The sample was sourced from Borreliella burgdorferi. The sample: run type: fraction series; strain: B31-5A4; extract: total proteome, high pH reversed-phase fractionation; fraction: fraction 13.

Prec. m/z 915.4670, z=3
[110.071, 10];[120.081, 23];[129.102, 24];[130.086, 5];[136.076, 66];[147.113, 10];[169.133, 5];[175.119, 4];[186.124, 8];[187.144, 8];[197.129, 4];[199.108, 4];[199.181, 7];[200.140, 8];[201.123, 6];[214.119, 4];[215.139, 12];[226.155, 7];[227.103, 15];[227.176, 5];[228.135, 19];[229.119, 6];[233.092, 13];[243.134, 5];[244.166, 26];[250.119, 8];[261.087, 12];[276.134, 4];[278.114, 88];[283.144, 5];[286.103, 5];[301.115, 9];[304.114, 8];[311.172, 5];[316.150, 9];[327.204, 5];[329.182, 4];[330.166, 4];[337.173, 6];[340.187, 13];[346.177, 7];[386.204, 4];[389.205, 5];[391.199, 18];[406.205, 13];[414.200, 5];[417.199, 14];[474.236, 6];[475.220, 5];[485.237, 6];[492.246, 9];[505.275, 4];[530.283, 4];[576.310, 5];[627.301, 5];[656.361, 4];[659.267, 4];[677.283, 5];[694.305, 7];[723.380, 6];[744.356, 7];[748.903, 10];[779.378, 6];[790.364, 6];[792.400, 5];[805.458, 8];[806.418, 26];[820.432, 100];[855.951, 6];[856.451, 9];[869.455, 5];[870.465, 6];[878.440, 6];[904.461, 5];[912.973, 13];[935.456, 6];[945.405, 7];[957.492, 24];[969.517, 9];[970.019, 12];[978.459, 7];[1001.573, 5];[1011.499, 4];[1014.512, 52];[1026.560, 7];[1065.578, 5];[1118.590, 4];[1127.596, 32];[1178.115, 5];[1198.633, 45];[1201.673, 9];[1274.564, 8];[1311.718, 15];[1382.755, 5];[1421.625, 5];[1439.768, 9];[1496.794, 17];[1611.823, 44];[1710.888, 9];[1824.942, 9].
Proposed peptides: {"YNITSDIINVN[+0.9840]GGAIALGHPFAVSGSR": "90%"}
Modifications: deamidation on N11
Theoretical neutral mass: 2743.3929 Da
Bonds covered: 22 of 26
Measured neutral mass: 2743.379 Da
Order not fixed by the main ion series: Y1-N2, S5-D6, S24-S26
Fragment ions: 820.432 -> y8; 278.114 -> b2; 136.076 -> immonium Y; 1014.512 -> y10; 1198.633 -> y12; 1611.823 -> y17; 1127.596 -> y11; 806.418 -> y17^2; 957.492 -> y9; 120.081 -> immonium F; 228.135 -> internal NI; 391.199 -> b3; 1496.794 -> y16; 1311.718 -> y13; 417.199 -> internal ITSD; 912.973 -> y19^2; 406.205 -> y4; 215.139 -> internal IT; 970.019 -> y20^2 iso1; 261.087 -> b2-17; 748.903 -> y16^2; 110.071 -> immonium H; 1439.768 -> y15; 969.517 -> y20^2; 301.115 -> internal N[+0.9840]GGA; 1710.888 -> y18; 1824.942 -> y19; 492.246 -> b4; 856.451 -> y18^2 iso1; 316.150 -> internal SDI; 200.140 -> internal NI-28; 187.144 -> internal IT-28; 186.124 -> internal NV-28; 250.119 -> a2; 304.114 -> internal TSD; 199.181 -> internal II-28; 694.305 -> b6; 855.951 -> y18^2; 723.380 -> y7; 201.123 -> internal DI-28; 790.364 -> b7-17; 474.236 -> b4-18; 229.119 -> internal DI; 904.461 -> y19-17^2; 576.310 -> y6; 1382.755 -> y14; 677.283 -> b6-17; 311.172 -> internal NIT-18; 227.176 -> internal II; 286.103 -> internal TSD-18; 475.220 -> b4-17; 327.204 -> internal INV; 505.275 -> y5; 197.129 -> internal IT-18; 214.119 -> internal NV; 175.119 -> y1; 656.361 -> y13^2; 329.182 -> internal NIT